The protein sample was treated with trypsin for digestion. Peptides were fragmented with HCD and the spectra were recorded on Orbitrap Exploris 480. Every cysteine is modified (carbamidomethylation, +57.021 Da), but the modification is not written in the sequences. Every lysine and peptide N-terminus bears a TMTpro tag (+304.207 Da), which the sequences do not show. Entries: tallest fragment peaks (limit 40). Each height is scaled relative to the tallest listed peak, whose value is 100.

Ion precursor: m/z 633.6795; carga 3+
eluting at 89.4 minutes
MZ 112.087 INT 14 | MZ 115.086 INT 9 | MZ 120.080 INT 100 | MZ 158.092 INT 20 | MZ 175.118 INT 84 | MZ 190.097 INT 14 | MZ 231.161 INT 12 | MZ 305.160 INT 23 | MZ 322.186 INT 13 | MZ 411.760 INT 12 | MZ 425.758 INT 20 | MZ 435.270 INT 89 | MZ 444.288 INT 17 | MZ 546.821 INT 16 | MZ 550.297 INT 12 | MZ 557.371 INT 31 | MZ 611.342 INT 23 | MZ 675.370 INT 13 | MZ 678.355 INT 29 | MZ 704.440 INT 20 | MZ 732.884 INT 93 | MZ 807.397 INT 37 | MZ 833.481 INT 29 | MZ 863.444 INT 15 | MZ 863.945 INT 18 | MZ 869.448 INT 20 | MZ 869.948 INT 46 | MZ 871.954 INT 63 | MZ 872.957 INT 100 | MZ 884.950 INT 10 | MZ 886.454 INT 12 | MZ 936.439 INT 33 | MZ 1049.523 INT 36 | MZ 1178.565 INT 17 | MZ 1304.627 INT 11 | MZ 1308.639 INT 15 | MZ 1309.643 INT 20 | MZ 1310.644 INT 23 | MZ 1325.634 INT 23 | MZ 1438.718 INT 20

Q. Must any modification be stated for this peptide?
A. No, there is none to report.

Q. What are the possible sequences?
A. RLFELEEQDLFR
Chance of being right: 99%
Alternative assignments: none in contention

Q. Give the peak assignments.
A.
| m/z | ion |
|---|---|
| 112.087 | immonium R-NH3 |
| 120.080 | immonium F |
| 158.092 | y1-NH3 |
| 175.118 | y1 |
| 231.161 | b1++ |
| 305.160 | y2-NH3 |
| 322.186 | y2 |
| 425.758 | b4++ |
| 435.270 | y3 |
| 546.821 | b6++ |
| 550.297 | y4 |
| 557.371 | b2-NH3 |
| 611.342 | b7++ |
| 675.370 | b8++ |
| 678.355 | y5 |
| 704.440 | b3-NH3 |
| 732.884 | b9++ |
| 807.397 | y6 |
| 833.481 | b4-NH3 |
| 936.439 | y7 |
| 1049.523 | y8 |
| 1178.565 | y9 |
| 1325.634 | y10 |
| 1438.718 | y11 |